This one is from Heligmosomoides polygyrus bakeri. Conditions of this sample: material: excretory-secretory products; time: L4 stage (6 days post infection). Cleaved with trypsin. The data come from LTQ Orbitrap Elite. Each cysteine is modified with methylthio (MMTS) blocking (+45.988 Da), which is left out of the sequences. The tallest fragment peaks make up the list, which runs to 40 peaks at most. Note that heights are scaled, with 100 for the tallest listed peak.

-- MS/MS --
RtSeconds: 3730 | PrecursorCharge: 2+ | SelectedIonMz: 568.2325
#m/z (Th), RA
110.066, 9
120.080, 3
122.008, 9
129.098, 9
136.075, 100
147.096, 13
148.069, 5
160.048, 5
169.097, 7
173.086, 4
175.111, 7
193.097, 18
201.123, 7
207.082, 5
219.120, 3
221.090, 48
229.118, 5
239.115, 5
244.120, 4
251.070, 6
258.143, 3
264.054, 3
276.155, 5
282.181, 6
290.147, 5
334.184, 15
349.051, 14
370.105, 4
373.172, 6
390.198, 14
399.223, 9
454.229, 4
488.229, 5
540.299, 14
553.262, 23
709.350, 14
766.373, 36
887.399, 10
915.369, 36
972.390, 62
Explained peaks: 276.16 y_2 +EK, 390.20 y_3 +N, 553.26 y_4 +Y, 709.35 y_6 +GV, 766.37 y_7 +G, 915.37 y_8 +C, 972.39 y_9 +G, 221.09 b_2 +YG, 258.14 y_2-H2O, 373.17 y_3-NH3, 193.10 a_2, 136.08 imm. Y
First choice: YGCGGVYNEK
Chance of being right: 99%
Mods: only the fixed ones; Molecular formula: C48H70N12O16S2; Calculated monoisotopic mass: 1134.4474 Da; Error: +2.7 ppm; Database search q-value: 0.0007; Protein: SCP domain-containing protein (HPBE_LOCUS11765, A0A183FUB7); Taxon: Heligmosomoides polygyrus; Precursor neutral mass: 1134.450 Da; Stretches of unproven order: G5-V6, E9-K10